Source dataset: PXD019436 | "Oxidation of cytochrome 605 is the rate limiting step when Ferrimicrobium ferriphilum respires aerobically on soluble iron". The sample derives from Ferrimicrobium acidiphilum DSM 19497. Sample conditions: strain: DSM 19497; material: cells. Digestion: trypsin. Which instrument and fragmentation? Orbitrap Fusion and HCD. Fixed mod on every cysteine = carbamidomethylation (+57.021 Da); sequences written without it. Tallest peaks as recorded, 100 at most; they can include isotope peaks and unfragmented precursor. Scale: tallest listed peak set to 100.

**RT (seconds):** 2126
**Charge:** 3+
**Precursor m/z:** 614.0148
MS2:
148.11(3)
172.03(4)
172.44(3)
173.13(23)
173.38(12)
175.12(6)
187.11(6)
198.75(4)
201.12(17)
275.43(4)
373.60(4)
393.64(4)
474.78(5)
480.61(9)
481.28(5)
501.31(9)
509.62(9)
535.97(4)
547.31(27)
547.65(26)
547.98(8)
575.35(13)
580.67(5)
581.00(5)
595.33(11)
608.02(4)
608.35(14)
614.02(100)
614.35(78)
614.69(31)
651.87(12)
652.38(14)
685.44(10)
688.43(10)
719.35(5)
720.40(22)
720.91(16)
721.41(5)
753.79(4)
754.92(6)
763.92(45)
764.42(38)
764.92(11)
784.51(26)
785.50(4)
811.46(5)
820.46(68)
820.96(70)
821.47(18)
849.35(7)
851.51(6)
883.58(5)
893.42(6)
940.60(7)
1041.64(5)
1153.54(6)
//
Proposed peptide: TVLSHLSLILSTERDR
Certainty: 0.90
Mods: none
Monoisotopic mass: 1839.0214 Da
Source protein: Uncharacterized protein (FEAC_19770, A0A0D8FVH6)
Organism: Ferrimicrobium acidiphilum
Measured neutral mass: 1839.023 Da
Order taken from the database: T1-V2, S7-D15
Peak assignments: precursor+++ 614.02 | y14++ isotope 820.96 | y14++ 820.46 | y13++ 763.92 | y13++ isotope 764.42 | y14+++ 547.31 | y14+++ isotope 547.65 | a2+ 173.13 | y12++ 720.40 | y14++ 2nd isotope 821.47 | b2+ 201.12 | y12++ isotope 720.91 | y11++ isotope 652.38 | precursor-NH3+++ 608.35 | y11++ 651.87 | y10++ 595.33 | y13+++ 509.62 | y14+++ 2nd isotope 547.98 | y13-H2O++ 754.92 | y1+ 175.12 | y12++ 2nd isotope 721.41 | y14-H2O++ 811.46 | precursor-H2O+++ 608.02
Probably mixed in: SVTGVVALGAVVR (2+, m/z 614.37): b2+ 187.11 | y5+ 501.31 | b7+ 614.35 | y7+ 685.44 | y8+ 784.51 | y9+ 883.58 | y10+ 940.60 | y11+ 1041.64